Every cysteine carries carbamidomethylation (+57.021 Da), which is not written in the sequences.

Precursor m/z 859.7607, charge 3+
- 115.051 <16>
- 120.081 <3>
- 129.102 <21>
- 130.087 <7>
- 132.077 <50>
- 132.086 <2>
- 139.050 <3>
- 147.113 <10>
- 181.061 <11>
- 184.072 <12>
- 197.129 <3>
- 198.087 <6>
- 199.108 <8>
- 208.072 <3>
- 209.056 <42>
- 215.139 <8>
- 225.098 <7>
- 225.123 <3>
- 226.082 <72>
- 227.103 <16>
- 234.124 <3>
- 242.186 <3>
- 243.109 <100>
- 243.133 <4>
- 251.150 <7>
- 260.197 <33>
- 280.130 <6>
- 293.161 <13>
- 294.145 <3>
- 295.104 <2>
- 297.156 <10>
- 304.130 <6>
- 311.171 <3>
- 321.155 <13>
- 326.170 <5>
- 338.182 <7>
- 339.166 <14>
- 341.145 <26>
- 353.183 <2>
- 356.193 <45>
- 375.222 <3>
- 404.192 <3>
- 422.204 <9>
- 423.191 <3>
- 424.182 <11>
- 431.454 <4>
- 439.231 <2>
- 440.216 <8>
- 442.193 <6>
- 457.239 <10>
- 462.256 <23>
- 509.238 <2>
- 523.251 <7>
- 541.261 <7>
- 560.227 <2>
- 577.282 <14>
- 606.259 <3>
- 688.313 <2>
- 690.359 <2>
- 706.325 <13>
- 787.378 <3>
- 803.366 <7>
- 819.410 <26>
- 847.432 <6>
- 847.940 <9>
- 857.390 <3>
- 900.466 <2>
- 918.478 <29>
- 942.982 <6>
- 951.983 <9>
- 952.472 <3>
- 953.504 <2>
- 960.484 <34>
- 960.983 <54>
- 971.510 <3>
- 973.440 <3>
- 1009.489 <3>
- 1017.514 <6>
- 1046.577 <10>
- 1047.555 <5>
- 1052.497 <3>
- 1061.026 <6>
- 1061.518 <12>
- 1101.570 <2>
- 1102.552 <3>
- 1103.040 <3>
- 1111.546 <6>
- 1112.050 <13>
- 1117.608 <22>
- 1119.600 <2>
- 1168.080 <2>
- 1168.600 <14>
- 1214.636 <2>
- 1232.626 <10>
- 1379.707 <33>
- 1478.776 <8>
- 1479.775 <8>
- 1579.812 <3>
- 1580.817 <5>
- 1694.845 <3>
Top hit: AVAMM[Oxidation]HQERKFNLSVIEDPSMK
Probability: 0.70
Other candidates: AVAM[Oxidation]MHQERKFNLSVIEDPSMK [0.20]
Positional isomers that this scan does not fully resolve.
Protein: Serpin B7 (SERPINB7, O75635); Protein positions: 204-225; Protein's organism: Homo sapiens; Precursor neutral mass: 2576.260 Da
Fragment annotation under the best match: y16 2+ at 960.98; y12 at 1379.71; y8 at 918.48; y7 at 819.41; y1-H2O at 129.10; y6 at 706.33; y11 at 1232.63; y1 at 147.11; y16-H2O 2+ at 951.98; y1-NH3 at 130.09; y5-H2O 2+ at 280.13; immonium F at 120.08; y16-NH3 2+ at 952.47; y18 2+ at 1103.04; b9-H2O at 1052.50; y11-H2O at 1214.64; y10-NH3 at 1101.57; y8-H2O at 900.47; y12 2+ at 690.36; y6-H2O at 688.31

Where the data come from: Species of origin: Homo sapiens. Proteins were cut into peptides with trypsin. The method of fragmentation was HCD.